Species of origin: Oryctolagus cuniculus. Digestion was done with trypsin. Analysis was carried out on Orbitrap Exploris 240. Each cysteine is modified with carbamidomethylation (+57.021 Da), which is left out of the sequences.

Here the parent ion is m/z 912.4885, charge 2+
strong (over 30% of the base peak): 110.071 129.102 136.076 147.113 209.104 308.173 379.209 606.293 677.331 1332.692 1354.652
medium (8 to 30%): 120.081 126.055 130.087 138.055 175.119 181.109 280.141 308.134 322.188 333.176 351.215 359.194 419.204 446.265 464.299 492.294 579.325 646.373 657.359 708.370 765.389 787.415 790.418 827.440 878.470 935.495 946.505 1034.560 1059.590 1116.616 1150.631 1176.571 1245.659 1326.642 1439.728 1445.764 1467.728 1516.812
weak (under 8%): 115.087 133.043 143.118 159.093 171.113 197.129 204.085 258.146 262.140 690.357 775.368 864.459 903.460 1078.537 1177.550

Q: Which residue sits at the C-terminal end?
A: K, that is, lysine.

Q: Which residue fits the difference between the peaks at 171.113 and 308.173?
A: The residue mass of histidine (H) is 137.059, which matches the gap of 137.060.

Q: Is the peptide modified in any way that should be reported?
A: No.

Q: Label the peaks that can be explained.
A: imm(H) (110.071), y1-H2O (129.102), y1-NH3 (130.087), imm(C(cam)) (133.043), a2 (143.118), y1 (147.113), b2 (171.113), int. AH-CO (181.109), int. AH (209.104), y2-H2O (258.146), int. AHA (280.141), b3 (308.173), int. HAL (322.188), y3 (333.176), a4 (351.215), b4 (379.209), y4 (446.265), a5 (464.299), b5 (492.294), b6 (579.325), y5 (606.293), y6 (677.331), b7-H2O (690.357), b7 (708.370), b8 (765.389), y7 (790.418), y16++ (827.440), b9 (878.470), b10 (935.495), y9 (946.505), b11 (1034.560), y10 (1059.590), y11 (1116.616), y12 (1245.659), y13 (1332.692), y14 (1445.764), y15 (1516.812)

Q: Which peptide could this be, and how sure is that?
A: VAHALSEGLGVIACIGEK (99%)